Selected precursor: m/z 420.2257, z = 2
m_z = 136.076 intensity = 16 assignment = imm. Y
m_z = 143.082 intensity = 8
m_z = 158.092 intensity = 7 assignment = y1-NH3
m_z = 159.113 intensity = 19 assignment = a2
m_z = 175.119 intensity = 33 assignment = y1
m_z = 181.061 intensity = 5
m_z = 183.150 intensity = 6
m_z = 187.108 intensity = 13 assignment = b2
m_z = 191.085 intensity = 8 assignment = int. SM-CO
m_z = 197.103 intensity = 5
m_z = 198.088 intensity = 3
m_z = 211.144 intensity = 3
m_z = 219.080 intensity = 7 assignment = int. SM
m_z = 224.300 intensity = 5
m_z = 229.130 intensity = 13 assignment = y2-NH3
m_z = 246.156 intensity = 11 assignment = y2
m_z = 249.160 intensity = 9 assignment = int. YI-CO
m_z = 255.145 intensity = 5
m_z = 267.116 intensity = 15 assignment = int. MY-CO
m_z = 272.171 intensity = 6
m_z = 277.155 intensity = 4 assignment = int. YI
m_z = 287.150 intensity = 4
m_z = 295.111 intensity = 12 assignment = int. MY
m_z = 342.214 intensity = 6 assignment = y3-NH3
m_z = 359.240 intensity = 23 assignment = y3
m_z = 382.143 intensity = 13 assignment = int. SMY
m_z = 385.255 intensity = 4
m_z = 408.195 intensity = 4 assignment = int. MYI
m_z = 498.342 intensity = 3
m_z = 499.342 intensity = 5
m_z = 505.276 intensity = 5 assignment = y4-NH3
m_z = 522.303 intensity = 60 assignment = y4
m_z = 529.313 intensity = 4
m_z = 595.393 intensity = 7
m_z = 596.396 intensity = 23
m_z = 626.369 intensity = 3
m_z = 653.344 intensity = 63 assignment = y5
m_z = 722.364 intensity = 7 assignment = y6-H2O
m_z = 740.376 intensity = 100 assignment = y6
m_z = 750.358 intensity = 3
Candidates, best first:
1. VSMYIAR, 0.99
Formula: C37H62N10O10S | Calculated monoisotopic mass: 838.4371 Da | Intensity explained: 81% | Protein match: glutamate synthase (ferredoxin) (KK1_032080, A0A151RUY7) | Species: Cajanus cajan | Residues whose order the peaks leave open: none

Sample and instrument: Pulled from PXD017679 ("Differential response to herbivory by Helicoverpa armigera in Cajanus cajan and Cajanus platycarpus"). This one is from Cajanus cajan. Sample conditions: material: leaf. The protease used was trypsin. Spectra from Q Exactive HF.